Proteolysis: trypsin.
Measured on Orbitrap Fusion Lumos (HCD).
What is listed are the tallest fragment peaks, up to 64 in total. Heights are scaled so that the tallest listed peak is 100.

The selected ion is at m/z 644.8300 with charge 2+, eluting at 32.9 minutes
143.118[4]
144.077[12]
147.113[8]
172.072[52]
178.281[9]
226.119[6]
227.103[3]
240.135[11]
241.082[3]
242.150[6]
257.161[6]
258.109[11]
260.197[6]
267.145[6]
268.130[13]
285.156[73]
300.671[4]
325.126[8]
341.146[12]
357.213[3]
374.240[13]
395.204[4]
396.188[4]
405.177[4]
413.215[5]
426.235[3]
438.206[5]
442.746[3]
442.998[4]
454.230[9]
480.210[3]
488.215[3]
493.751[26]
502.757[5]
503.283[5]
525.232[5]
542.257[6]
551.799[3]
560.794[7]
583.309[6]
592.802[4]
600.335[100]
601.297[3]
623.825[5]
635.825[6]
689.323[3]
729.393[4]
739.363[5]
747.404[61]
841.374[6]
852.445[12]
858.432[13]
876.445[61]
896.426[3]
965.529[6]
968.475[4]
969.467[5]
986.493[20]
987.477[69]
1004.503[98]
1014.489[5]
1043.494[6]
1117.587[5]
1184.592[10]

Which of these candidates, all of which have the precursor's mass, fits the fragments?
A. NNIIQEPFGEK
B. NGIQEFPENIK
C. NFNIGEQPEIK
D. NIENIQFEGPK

The answer is NGIQEFPENIK, option B.

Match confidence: 99%
Ions assigned:
mz,ion
600.335,y5
1004.503,y8
285.156,b3
987.477,y8-17
876.445,y7
747.404,y6
172.072,b2
493.751,y8-18^2+
986.493,y8-18
374.240,y3
858.432,y7-18
268.130,b3-17
144.077,a2
341.146,int(PEN)
258.109,int(QE)
454.230,int(PENI)
147.113,y1
542.257,b5
242.150,int(IQ)
583.309,y5-17
260.197,y2
257.161,a3
267.145,b3-18
635.825,p-18^2+
1117.587,y9
503.283,y4
413.215,b4
502.757,y8^2+
525.232,b5-17
405.177,int(QEF)
300.671,y5^2+
396.188,b4-17
395.204,b4-18
729.393,y6-18
357.213,y3-17
227.103,int(PE)
488.215,int(FPEN)
689.323,b6